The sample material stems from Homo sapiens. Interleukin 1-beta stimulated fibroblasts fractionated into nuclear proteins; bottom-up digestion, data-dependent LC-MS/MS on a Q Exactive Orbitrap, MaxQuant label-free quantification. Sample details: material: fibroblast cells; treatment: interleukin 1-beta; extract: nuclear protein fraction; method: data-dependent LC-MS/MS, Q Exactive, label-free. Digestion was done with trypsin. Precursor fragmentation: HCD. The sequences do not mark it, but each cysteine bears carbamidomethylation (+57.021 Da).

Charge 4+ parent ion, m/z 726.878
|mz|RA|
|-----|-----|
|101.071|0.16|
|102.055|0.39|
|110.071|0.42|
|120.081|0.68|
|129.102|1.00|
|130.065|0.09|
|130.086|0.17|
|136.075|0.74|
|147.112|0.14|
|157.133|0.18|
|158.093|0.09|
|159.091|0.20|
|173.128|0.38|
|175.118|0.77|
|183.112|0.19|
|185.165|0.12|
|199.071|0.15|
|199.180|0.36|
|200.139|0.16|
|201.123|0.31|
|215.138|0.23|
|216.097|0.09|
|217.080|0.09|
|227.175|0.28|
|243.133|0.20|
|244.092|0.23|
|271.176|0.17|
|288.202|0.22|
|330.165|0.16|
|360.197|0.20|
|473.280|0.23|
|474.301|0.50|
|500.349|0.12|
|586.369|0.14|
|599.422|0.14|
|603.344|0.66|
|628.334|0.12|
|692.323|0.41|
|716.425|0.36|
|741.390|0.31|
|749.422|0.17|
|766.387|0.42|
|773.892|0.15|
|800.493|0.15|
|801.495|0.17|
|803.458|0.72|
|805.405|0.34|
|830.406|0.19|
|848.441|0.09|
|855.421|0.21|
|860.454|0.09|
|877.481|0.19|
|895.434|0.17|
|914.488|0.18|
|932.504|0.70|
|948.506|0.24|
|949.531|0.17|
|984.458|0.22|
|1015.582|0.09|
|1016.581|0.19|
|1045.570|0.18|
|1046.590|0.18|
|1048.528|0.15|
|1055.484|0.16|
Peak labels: y1 (175.118); y2 (288.202); y4 (474.301); y5 (603.344); y6 (716.425); y7 (803.458); y8 (932.504); y9 (1045.570); b6 (692.323); b7 (805.405); b15++ (830.406); y1-NH3 (158.093); y2-NH3 (271.176); y8-H2O (914.488); int(TEV) (330.165); immonium E (102.055)
Hits:
- M[Oxidation]KSTEVLPEKTDAVNEALESLESVLR [probable]
Mods: oxidation on M1
Explained intensity: 35%
Bond coverage: 11 of 25
Measured neutral mass: 2903.483 Da
Order not fixed by the main ion series: M1-V6, P8-N15, E16-A17, S23-V24